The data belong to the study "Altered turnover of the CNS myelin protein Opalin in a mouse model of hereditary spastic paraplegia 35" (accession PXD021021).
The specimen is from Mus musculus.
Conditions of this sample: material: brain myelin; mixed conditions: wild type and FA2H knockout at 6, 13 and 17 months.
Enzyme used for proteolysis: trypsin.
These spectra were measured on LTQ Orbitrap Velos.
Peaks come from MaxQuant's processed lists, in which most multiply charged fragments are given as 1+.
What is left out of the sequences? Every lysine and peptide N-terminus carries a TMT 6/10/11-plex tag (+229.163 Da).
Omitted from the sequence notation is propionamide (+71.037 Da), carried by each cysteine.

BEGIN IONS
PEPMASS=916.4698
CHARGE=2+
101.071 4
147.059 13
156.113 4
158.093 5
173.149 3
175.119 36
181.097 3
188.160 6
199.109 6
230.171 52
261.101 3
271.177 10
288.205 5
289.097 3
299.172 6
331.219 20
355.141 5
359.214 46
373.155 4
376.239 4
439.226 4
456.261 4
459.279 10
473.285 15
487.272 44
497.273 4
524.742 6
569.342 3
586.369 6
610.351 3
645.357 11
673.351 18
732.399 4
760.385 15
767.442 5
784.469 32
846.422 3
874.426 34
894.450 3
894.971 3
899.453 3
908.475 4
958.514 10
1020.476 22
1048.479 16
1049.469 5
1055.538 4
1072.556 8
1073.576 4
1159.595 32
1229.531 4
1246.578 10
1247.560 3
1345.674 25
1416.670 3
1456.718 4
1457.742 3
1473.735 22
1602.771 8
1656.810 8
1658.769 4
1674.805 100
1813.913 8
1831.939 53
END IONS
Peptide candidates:
1. EQWSNCPTIGQIR (confidence 0.99)
Modified residues: only the fixed ones | Theoretical neutral mass: 1830.9250 Da | Mass error: +0.0 ppm | Explained intensity: 74% | Source protein: Cathepsin B (Ctsb, P10605) | Residues: 88-100 | Measured neutral mass: 1830.925 Da
Identified fragments:
immonium Q	101.07
y1-NH3	158.09
y1	175.12
int PT-H2O	181.10
int PT	199.11
intact tag	230.17
int NC-CO	261.10
y2-NH3	271.18
y2	288.21
int NC	289.10
int IGQ	299.17
a1	331.22
b1	359.21
int CPT	373.16
y4-NH3	456.26
a2	459.28
y4	473.29
b2	487.27
int PTIGQ	497.27
y5-NH3	569.34
y5	586.37
a3	645.36
b3	673.35
b4	760.39
y7-NH3	767.44
y7	784.47
b5	874.43
y8	958.51
a6	1020.48
b6	1048.48
y9-NH3	1055.54
y9	1072.56
y10	1159.60
b8	1246.58
y11	1345.67
b10	1416.67
y12-NH3	1456.72
y12	1473.74
p	1831.94